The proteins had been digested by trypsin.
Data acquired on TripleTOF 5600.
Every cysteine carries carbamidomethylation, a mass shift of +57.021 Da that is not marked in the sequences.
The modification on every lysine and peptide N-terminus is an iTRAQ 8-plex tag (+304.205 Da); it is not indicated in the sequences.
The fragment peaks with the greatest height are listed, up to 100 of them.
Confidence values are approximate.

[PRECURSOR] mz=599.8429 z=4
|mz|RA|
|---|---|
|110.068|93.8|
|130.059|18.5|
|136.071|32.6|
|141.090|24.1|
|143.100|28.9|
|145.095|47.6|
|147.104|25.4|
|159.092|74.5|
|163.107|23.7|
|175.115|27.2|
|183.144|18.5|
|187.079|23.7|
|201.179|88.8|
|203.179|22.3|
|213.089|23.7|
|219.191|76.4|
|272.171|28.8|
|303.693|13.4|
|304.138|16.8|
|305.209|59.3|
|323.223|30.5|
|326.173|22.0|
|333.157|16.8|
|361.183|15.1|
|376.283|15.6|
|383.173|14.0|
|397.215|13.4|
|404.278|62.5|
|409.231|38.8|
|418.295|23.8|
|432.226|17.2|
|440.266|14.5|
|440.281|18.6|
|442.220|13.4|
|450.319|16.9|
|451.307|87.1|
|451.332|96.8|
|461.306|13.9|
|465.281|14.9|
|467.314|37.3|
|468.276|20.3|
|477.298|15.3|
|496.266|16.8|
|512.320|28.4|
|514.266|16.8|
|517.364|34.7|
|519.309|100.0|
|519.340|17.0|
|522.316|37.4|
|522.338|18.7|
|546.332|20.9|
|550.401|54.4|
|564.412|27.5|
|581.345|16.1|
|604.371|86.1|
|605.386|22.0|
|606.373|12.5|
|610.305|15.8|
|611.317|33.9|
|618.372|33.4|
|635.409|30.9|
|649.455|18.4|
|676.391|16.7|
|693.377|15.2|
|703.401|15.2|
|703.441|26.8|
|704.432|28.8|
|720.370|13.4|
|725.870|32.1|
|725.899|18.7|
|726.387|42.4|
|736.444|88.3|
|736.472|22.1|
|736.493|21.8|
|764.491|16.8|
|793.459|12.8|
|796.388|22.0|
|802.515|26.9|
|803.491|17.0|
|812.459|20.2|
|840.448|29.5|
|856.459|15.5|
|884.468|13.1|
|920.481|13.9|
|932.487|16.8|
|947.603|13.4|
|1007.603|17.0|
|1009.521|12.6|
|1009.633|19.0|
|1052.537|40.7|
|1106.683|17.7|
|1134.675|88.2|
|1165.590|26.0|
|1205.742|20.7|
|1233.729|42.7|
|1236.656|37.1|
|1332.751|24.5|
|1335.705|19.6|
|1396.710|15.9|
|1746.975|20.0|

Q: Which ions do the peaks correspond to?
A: 272.171 [y2 +PR] | 409.231 [y3 +H] | 522.316 [y4 +L] | 635.409 [y5 +I] | 736.444 [y6 +T] | 404.278 [b1 +V] | 519.309 [b2 +D] | 703.401 [b4 +PS] | 840.448 [b5 +H] | 1052.537 [b7 +PD] | 1236.656 [b9 +LA] | 1335.705 [b10 +V] | 725.870 [b11²⁺ +D] | 618.372 [y5-NH3] | 465.281 [y8-NH3²⁺] | 376.283 [a1] | 812.459 [a5] | 326.173 [internal PDL]

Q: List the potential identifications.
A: VDPSHPDLAVDPLTILHPR, probability 99%

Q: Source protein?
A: poly(A)-specific ribonuclease (Ahy_A06g030722, A0A445CX71), residues 475 to 493 (not unique: other genes encoding it, 1).

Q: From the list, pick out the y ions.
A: y2, y3, y4, y5 and y6.